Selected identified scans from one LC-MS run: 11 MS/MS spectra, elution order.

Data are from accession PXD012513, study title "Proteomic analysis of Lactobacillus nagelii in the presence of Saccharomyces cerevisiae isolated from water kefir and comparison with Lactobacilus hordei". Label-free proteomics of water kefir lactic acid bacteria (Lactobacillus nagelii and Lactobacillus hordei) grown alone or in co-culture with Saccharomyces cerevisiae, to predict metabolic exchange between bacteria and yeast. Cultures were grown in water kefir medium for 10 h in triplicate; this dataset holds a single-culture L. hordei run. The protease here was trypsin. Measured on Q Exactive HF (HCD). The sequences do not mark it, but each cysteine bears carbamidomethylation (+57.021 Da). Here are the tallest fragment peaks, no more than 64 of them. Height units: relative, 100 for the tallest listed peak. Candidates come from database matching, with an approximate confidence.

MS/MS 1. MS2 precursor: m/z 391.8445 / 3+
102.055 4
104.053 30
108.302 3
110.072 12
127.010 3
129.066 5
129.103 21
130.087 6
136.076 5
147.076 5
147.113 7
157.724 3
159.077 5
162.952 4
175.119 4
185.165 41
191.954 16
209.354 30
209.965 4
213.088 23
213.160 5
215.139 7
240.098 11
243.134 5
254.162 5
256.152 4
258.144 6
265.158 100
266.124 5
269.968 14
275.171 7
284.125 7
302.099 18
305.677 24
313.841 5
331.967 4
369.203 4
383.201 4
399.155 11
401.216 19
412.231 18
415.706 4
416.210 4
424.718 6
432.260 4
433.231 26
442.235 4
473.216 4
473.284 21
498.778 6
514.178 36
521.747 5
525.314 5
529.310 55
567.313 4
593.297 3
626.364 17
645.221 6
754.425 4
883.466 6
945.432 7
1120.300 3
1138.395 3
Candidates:
  MPDADDPREK (prob. 99%)
Matched peaks:
m/z 102.055: imm(E)
m/z 104.053: imm(M)
m/z 129.103: y1-H2O
m/z 130.087: y1-NH3
m/z 147.113: y1
m/z 256.152: y4-H2O++
m/z 258.144: y2-H2O
m/z 265.158: y4++
m/z 284.125: internal PDA
m/z 302.099: internal DAD
m/z 399.155: internal PDAD
m/z 415.706: y7++
m/z 416.210: y7++ iso1
m/z 432.260: y3
m/z 473.216: y8++
m/z 514.178: internal PDADD
m/z 521.747: y9++
m/z 529.310: y4
m/z 645.221: b6
m/z 945.432: y8

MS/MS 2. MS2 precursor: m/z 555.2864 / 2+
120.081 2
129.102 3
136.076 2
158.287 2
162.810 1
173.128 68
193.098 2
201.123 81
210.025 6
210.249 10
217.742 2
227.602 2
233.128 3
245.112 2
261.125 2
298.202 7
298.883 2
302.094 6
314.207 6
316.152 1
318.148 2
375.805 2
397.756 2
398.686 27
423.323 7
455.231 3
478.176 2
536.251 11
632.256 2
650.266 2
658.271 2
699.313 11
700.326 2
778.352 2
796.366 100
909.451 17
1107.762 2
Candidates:
  TVIPYGCTAK (prob. 90%)
Matched peaks:
m/z 129.102: y1-H2O
m/z 136.076: imm(Y)
m/z 173.128: a2
m/z 201.123: b2
m/z 233.128: internal PY-CO
m/z 261.125: internal PY
m/z 314.207: b3
m/z 398.686: y7++
m/z 455.231: y8++
m/z 478.176: internal PYGC
m/z 536.251: y5
m/z 699.313: y6
m/z 778.352: y7-H2O
m/z 796.366: y7
m/z 909.451: y8

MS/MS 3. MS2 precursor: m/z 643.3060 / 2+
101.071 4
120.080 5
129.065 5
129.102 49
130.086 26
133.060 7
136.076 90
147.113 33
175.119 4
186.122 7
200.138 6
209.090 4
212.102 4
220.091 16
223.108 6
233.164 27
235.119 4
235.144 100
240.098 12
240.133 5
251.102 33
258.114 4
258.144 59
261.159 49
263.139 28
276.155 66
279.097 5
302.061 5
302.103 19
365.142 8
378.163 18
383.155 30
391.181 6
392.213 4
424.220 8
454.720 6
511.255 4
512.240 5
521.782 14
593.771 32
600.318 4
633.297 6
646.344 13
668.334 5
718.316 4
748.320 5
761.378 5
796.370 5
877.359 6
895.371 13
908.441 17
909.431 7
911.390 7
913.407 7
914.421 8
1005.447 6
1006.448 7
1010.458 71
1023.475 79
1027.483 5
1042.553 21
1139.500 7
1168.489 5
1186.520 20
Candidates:
  VYDFDRVDEK (prob. 99%)
Matched peaks:
m/z 120.080: imm(F)
m/z 129.102: y1-H2O
m/z 130.086: y1-NH3
m/z 136.076: imm(Y)
m/z 147.113: y1
m/z 235.144: a2
m/z 251.102: internal YD-CO
m/z 258.144: y2-H2O
m/z 263.139: b2
m/z 276.155: y2
m/z 279.097: internal YD
m/z 378.163: b3
m/z 391.181: y3
m/z 512.240: y8++
m/z 593.771: y9++
m/z 646.344: y5
m/z 761.378: y6
m/z 796.370: b6
m/z 908.441: y7
m/z 1006.448: y8-NH3
m/z 1010.458: b8
m/z 1023.475: y8
m/z 1139.500: b9

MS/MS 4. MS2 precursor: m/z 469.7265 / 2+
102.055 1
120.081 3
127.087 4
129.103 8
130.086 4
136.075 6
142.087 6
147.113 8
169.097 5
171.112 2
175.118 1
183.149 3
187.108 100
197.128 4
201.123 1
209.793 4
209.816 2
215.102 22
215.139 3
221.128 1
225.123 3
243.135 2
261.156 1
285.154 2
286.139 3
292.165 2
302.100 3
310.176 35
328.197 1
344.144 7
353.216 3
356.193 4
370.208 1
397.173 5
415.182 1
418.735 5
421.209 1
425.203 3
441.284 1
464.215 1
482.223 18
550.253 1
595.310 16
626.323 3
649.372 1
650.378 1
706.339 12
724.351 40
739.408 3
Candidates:
  DVELGDYK (prob. 99%)
Matched peaks:
m/z 102.055: imm(E)
m/z 129.103: y1-H2O
m/z 130.086: y1-NH3
m/z 136.075: imm(Y)
m/z 147.113: y1
m/z 171.112: internal LG
m/z 187.108: a2
m/z 215.102: b2
m/z 215.139: internal EL-CO
m/z 225.123: internal EL-H2O
m/z 243.135: internal EL
m/z 286.139: internal LGD
m/z 292.165: y2-H2O
m/z 310.176: y2
m/z 344.144: b3
m/z 415.182: internal ELGD
m/z 425.203: y3
m/z 464.215: y4-H2O
m/z 482.223: y4
m/z 595.310: y5
m/z 706.339: y6-H2O
m/z 724.351: y6

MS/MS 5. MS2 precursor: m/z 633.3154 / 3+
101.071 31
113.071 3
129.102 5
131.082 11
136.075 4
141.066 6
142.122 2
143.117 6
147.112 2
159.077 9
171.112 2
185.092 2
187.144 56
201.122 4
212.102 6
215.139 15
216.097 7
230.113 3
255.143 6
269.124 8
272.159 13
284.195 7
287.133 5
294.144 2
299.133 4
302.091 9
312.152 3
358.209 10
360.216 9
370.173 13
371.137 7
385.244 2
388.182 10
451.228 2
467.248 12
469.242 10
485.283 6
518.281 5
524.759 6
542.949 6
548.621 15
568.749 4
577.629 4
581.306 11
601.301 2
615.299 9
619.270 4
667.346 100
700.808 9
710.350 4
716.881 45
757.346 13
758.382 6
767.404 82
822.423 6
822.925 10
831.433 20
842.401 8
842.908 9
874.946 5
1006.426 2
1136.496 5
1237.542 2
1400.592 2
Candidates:
  TIGIIYTSSDHGGTYNAK (prob. 90%)
Matched peaks:
m/z 129.102: y1-H2O
m/z 136.075: imm(Y)
m/z 147.112: y1
m/z 187.144: a2
m/z 201.122: y2-NH3
m/z 215.139: b2
m/z 216.097: internal GGT
m/z 272.159: b3
m/z 284.195: internal IGI
m/z 385.244: b4
m/z 568.749: y11++
m/z 619.270: y12++
m/z 700.808: y13++
m/z 710.350: y7
m/z 757.346: y14++
m/z 842.401: y16++
m/z 842.908: y16++ iso1
m/z 1136.496: y11
m/z 1237.542: y12
m/z 1400.592: y13

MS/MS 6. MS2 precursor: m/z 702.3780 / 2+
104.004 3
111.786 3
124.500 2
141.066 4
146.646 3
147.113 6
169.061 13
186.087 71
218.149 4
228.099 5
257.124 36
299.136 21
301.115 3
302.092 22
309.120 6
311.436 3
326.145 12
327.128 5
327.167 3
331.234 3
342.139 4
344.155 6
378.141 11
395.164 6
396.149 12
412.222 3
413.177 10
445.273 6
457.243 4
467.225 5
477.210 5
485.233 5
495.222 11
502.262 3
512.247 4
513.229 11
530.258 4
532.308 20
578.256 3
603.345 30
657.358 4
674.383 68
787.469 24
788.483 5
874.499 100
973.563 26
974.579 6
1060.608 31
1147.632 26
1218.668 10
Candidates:
  ANASSVSIAASNLAK (prob. 99%)
Matched peaks:
m/z 147.113: y1
m/z 169.061: b2-NH3
m/z 186.087: b2
m/z 218.149: y2
m/z 257.124: b3
m/z 326.145: b4-H2O
m/z 327.128: b4-NH3
m/z 331.234: y3
m/z 344.155: b4
m/z 413.177: b5-H2O
m/z 445.273: y4
m/z 502.262: a6
m/z 512.247: b6-H2O
m/z 513.229: b6-NH3
m/z 530.258: b6
m/z 532.308: y5
m/z 603.345: y6
m/z 657.358: y7-NH3
m/z 674.383: y7
m/z 787.469: y8
m/z 874.499: y9
m/z 973.563: y10
m/z 1060.608: y11
m/z 1147.632: y12
m/z 1218.668: y13

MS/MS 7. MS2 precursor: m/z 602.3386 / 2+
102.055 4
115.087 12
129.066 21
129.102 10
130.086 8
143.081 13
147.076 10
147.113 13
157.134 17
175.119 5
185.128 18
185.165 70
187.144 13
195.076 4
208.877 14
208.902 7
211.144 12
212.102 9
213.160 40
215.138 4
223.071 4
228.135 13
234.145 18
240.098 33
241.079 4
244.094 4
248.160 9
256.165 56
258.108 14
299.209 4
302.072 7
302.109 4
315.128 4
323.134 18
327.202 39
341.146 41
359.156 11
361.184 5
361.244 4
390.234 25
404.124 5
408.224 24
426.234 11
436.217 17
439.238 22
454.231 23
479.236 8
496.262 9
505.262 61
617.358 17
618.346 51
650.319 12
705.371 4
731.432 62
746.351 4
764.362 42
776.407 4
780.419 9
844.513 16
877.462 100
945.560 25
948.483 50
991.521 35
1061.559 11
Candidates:
  VINPYSGNLVK (prob. 99%)
Matched peaks:
m/z 129.102: y1-H2O
m/z 130.086: y1-NH3
m/z 147.113: y1
m/z 185.165: a2
m/z 213.160: b2
m/z 299.209: a3
m/z 327.202: b3
m/z 439.238: y8++
m/z 496.262: y9++
m/z 617.358: y6
m/z 780.419: y7
m/z 877.462: y8
m/z 991.521: y9
Probable co-eluting peptide: AALALNCEITK/2 at m/z 602.32, with b2 143.081, y2 248.160, b3 256.165, y3 361.244, y5 650.319, y6 764.362, y8 948.483, y9 1061.559

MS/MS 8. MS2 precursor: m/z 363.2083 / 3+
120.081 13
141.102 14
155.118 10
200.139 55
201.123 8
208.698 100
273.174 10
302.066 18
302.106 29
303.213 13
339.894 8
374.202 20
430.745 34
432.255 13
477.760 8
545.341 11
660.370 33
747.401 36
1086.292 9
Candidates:
  NILSDLEKR (prob. 99%)
Matched peaks:
m/z 200.139: a2
m/z 201.123: internal LS
m/z 273.174: y4++
m/z 303.213: y2
m/z 374.202: y6++
m/z 430.745: y7++
m/z 432.255: y3
m/z 545.341: y4
m/z 660.370: y5
m/z 747.401: y6

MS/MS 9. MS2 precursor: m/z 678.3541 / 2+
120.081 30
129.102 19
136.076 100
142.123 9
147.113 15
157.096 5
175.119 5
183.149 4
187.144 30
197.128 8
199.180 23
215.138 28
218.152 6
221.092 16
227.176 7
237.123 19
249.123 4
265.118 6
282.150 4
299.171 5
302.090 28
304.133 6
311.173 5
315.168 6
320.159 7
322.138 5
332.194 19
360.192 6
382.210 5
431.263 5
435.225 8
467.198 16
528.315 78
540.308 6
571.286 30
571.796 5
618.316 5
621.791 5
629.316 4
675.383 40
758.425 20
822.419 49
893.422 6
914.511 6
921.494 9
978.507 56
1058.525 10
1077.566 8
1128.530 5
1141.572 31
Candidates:
  LTYGVM[+15.9949]FPVNAK (prob. 99%)
Matched peaks:
m/z 120.081: imm(F)
m/z 129.102: y1-H2O
m/z 136.076: imm(Y)
m/z 147.113: y1
m/z 157.096: internal GV
m/z 187.144: a2
m/z 197.128: b2-H2O
m/z 215.138: b2
m/z 218.152: y2
m/z 221.092: internal YG
m/z 237.123: internal TY-CO
m/z 265.118: internal TY
m/z 304.133: internal GVM[+15.9949]
m/z 311.173: internal PVN
m/z 315.168: y3-NH3
m/z 320.159: internal YGV
m/z 322.138: internal TYG
m/z 332.194: y3
m/z 360.192: b3-H2O
m/z 382.210: internal PVNA
m/z 431.263: y4
m/z 435.225: b4
m/z 467.198: internal YGVM[+15.9949]
m/z 528.315: y5
m/z 571.286: y10++
m/z 675.383: y6
m/z 758.425: y7-CH4SO
m/z 822.419: y7
m/z 914.511: y9-CH4SO
m/z 921.494: y8
m/z 978.507: y9
m/z 1141.572: y10

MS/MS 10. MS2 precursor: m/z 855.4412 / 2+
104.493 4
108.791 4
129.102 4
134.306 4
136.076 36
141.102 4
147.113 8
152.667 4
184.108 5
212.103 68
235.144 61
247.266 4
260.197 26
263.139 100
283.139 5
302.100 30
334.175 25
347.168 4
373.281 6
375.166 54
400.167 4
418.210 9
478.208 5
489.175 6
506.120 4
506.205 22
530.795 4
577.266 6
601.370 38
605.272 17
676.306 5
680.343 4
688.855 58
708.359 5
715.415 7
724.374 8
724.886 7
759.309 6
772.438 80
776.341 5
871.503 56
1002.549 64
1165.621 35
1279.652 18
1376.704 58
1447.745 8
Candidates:
  VYAPNYMVGNPMILK (prob. 99%)
Matched peaks:
m/z 129.102: y1-H2O
m/z 136.076: imm(Y)
m/z 147.113: y1
m/z 184.108: internal PN-CO
m/z 212.103: internal PN
m/z 235.144: a2
m/z 260.197: y2
m/z 263.139: b2
m/z 283.139: internal APN
m/z 334.175: b3
m/z 373.281: y3
m/z 375.166: internal PNY
m/z 400.167: internal GNPM
m/z 506.205: internal PNYM
m/z 601.370: y5
m/z 605.272: internal PNYMV
m/z 680.343: y12-NH3++
m/z 688.855: y12++
m/z 715.415: y6
m/z 724.374: y13++
m/z 772.438: y7
m/z 871.503: y8
m/z 1002.549: y9
m/z 1279.652: y11
m/z 1376.704: y12
m/z 1447.745: y13

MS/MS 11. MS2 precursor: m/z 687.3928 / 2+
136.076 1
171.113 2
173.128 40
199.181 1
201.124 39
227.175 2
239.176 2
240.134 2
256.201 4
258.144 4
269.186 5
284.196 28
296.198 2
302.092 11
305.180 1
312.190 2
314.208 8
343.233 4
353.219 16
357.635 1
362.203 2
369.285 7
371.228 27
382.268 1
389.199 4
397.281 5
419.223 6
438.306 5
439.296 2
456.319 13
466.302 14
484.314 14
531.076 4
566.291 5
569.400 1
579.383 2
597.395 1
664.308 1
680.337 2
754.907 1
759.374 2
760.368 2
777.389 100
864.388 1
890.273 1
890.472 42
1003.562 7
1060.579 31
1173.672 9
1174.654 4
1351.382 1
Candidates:
  SILGIIPNFGGSAK (prob. 99%)
Matched peaks:
m/z 171.113: internal LG
m/z 173.128: a2
m/z 199.181: internal IL-CO
m/z 201.124: b2
m/z 227.175: internal IL
m/z 284.196: internal ILG
m/z 296.198: b3-H2O
m/z 305.180: y3
m/z 314.208: b3
m/z 343.233: a4
m/z 353.219: b4-H2O
m/z 362.203: y4
m/z 371.228: b4
m/z 389.199: y8++
m/z 397.281: internal ILGI
m/z 419.223: y5
m/z 456.319: a5
m/z 466.302: b5-H2O
m/z 484.314: b5
m/z 566.291: y6
m/z 569.400: a6
m/z 579.383: b6-H2O
m/z 597.395: b6
m/z 680.337: y7
m/z 759.374: y8-H2O
m/z 760.368: y8-NH3
m/z 777.389: y8
m/z 890.472: y9
m/z 1003.562: y10
m/z 1060.579: y11
m/z 1173.672: y12